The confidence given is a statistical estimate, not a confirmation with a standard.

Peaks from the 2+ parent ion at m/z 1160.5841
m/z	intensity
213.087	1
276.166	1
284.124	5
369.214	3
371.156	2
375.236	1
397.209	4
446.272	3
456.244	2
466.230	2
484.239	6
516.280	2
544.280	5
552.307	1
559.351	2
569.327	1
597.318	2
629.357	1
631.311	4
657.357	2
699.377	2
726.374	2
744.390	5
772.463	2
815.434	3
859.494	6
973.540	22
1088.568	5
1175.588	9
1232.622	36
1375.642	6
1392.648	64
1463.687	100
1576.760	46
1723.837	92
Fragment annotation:
213.09: PD internal
276.17: y2
284.12: PDA internal
371.16: SPDA internal
375.24: y3
397.21: PDAI internal
446.27: y4
456.24: a5
466.23: b5-18
484.24: b5
559.35: y5
569.33: a6
597.32: b6
657.36: PDAIFL internal
726.37: b7-18
744.39: b7
772.46: y8
859.49: y9
973.54: y10
1088.57: y11
1175.59: y12
1375.64: y14-17
1392.65: y14
1463.69: y15
1576.76: y16
1723.84: y17
Leading candidate: ISPDAIFLAC[+57.0215]GSDNSGGVLAVTR
Certainty: 99%
Explained intensity: 88% | Backbone bonds with an ion: 14 of 22 | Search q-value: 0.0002 | Protein: Clathrin heavy chain (PPAR00522_LOCUS12783, A0A7S0V4E8) | Location: 304-326 | Neutral mass: 2319.154 Da | Order not fixed by the main ion series: I1-A5, C10-G11, G16-V18, T22-R23

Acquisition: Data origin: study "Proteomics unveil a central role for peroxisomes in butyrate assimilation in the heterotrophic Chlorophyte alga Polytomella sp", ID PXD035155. Sample: Polytomella sp. SAG 198.80. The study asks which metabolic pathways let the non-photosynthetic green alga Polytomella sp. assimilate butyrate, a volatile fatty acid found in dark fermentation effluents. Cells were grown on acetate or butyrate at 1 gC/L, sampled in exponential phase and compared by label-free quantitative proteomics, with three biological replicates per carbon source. Conditions of this sample: strain: SAG 198.80; material: cells; medium: HBP medium with butyrate (1 gC/L); time: exponential growth phase. Digestion protease: trypsin. Instrument for these spectra: Q Exactive HF.